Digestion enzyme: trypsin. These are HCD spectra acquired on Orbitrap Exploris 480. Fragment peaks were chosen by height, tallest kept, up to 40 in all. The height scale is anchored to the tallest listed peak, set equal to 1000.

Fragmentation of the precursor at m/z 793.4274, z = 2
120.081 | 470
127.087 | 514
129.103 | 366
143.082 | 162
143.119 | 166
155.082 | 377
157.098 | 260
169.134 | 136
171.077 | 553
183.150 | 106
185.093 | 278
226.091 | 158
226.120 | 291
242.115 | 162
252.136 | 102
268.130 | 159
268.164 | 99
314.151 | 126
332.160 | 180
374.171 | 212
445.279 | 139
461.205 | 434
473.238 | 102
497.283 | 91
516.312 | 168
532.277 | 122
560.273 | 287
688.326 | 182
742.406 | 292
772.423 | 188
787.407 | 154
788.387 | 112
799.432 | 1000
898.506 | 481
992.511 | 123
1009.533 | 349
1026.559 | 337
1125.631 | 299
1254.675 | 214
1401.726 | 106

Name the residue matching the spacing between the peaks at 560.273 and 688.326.
Between the peaks lies a gap of 128.053, matching glutamine (Q), for which the residue mass is 128.059.

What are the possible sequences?
SPFEVQVGPEAGLQK
Match confidence: 0.90
Other candidates: n/a

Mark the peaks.
120.081 is imm. F; 127.087 is int GP-CO; 129.103 is y1-H2O; 155.082 is int GP; 157.098 is a2; 185.093 is b2; 314.151 is b3-H2O; 332.160 is b3; 374.171 is int PFE; 445.279 is y4; 461.205 is b4; 473.238 is int PFEV; 516.312 is y5; 532.277 is a5; 560.273 is b5; 688.326 is b6; 742.406 is y7; 787.407 is b7; 799.432 is y8; 898.506 is y9; 1009.533 is y10-NH3; 1026.559 is y10; 1125.631 is y11; 1254.675 is y12; 1401.726 is y13